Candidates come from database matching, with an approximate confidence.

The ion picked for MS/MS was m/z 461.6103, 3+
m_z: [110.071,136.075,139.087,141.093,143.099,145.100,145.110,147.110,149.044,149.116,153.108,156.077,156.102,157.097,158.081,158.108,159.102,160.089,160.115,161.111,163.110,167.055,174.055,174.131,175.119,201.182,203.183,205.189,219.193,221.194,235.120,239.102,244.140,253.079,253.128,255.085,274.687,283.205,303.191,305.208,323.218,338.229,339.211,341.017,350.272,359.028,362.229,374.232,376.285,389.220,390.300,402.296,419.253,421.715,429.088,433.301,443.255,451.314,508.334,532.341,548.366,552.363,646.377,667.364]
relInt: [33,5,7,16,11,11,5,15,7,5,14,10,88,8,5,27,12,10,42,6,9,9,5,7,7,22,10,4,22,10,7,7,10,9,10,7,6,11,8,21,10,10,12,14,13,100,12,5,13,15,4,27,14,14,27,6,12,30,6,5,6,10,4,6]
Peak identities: 451.314 [y1], 552.363 [y2], 419.253 [b1], 532.341 [b2], 646.377 [b3]
Rank 1: (+304.21)-NLNNATK(+304.21) (0.90)
Modifications: an iTRAQ 8-plex tag on the N-terminus and an iTRAQ 8-plex tag on K7 | Precursor mass error: -3.5 ppm | Bond coverage: 5 of 6 | From protein: Prefoldin subunit 3 (C7M84_012389, A0A423SYQ1) | Location: 141-147 | Neutral mass: 1381.809 Da | Stretches of unproven order: N4-A5

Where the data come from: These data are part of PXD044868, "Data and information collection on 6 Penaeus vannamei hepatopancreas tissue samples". Origin (species): Penaeus vannamei. Experimental condition: material: hepatopancreas; treatment: white spot syndrome virus infection; time: 12 h post infection. Digest: trypsin. Data were collected on Q Exactive HF.